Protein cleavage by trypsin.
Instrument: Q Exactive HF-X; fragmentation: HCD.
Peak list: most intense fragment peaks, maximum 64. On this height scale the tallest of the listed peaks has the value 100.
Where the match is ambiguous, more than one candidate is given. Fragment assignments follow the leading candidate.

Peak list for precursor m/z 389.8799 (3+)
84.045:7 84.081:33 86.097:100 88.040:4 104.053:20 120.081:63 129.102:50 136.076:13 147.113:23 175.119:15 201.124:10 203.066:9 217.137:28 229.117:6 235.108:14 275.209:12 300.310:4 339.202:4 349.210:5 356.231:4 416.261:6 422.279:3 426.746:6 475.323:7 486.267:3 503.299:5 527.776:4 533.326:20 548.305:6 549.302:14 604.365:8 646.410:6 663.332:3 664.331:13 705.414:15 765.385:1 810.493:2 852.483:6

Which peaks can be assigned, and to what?
147.113 [y1 +K] | 275.209 [y2 +K] | 475.323 [y4 +SL] | 604.365 [y5 +E] | 705.414 [y6 +T] | 852.483 [y7 +F] | 426.746 [y7 2+] | 527.776 [y9 2+ +SD] | 201.124 [b2 +LS] | 129.102 [y1-H2O] | 203.066 [int SD] | 84.045 [immonium E-H2O] | 84.081 [immonium K-NH3] | 86.097 [immonium L/I] | 88.040 [immonium D] | 120.081 [immonium F]

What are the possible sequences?
LSDFTESLKK [99%]
Probable second peptide in the scan: KNIFLQFKK, 3+, precursor 389.24. Ions: 356.231 [b3] | 422.279 [y3] | 503.299 [b4] | 810.493 [y6]